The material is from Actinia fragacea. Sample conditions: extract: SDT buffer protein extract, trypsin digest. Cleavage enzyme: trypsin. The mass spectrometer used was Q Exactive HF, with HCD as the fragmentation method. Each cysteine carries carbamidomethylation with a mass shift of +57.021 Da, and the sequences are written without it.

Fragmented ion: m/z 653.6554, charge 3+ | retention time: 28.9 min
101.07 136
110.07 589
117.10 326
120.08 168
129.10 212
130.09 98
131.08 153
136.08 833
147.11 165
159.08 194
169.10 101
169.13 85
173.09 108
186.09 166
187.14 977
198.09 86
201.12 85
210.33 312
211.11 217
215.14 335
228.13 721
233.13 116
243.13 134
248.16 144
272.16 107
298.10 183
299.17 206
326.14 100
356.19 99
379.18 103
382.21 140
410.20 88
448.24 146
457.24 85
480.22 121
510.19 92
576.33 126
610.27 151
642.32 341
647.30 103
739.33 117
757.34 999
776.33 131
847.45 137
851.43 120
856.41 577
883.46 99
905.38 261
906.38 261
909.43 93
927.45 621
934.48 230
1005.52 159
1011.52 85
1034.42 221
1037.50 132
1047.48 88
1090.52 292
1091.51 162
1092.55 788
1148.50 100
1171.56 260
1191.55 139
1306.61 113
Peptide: VQANLGANTYAVN[+0.9840]GHAETK (confidence 99%)
PTMs: deamidation on N13; Theoretical neutral mass: 1957.9494 Da; Error: -2.5 ppm; From protein: Transcription factor BTF3 (LOC116303855, A0A6P8ISQ4); Position in protein: 74-92
Ion assignments: {"101.07": "Q immonium", "110.07": "H immonium", "129.10": "y1-H2O", "130.09": "y1-NH3", "136.08": "Y immonium", "147.11": "y1", "186.09": "int(AN)", "211.11": "b2-NH3", "228.13": "b2", "248.16": "y2", "299.17": "b3", "356.19": "int(ANLG)", "379.18": "y7^2", "448.24": "y4", "642.32": "y6", "739.33": "y7-H2O", "757.34": "y7", "851.43": "b9-H2O", "856.41": "y8", "909.43": "y9-H2O", "927.45": "y9", "1090.52": "y10", "1191.55": "y11"}